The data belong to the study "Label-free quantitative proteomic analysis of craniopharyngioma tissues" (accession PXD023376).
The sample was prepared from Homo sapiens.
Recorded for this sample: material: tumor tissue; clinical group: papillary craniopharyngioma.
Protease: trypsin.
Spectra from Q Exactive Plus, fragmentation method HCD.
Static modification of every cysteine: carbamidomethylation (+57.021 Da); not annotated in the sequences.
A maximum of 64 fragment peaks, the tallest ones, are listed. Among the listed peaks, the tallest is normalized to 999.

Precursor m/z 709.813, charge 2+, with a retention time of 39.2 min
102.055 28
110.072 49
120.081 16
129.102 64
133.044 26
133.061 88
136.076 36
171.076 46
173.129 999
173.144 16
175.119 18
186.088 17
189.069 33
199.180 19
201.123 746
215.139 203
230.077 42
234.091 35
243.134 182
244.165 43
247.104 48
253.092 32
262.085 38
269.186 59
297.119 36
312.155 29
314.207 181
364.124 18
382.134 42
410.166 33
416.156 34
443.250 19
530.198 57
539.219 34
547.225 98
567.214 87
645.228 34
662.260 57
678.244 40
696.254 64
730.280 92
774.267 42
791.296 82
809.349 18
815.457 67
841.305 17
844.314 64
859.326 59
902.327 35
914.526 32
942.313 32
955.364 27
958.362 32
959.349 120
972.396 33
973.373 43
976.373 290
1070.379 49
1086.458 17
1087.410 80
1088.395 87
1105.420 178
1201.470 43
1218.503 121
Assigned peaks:
y1 133.06
y2 247.10
y3 410.17
y4 547.23
y6 791.30
y8 976.37
y9 1105.42
y10 1218.50
b2 201.12
b3 314.21
b4 443.25
y2-NH3 230.08
y4-NH3 530.20
y5-NH3 645.23
y6-NH3 774.27
y7-NH3 902.33
y8-H2O 958.36
y8-NH3 959.35
y9-H2O 1087.41
y9-NH3 1088.40
y10-NH3 1201.47
a2 173.13
int. GQ 186.09
int. LE-CO 215.14
int. LE 243.13
int. DH 253.09
int. EDH-H2O 364.12
int. EDH 382.13
int. DHY 416.16
immonium E 102.06
immonium H 110.07
immonium Y 136.08
Plausible peptides:
  SLLEGQEDHYNN: almost certain
Chemical formula: C59H87N17O24
Theoretical neutral mass: 1417.6110 Da
Backbone bonds with an ion: 8 of 11
Protein: Keratin, type I cytoskeletal 19 (KRT19, P08727)
Taxon: Homo sapiens
Measured neutral mass: 1417.611 Da
Specificity: one end was not made by the enzyme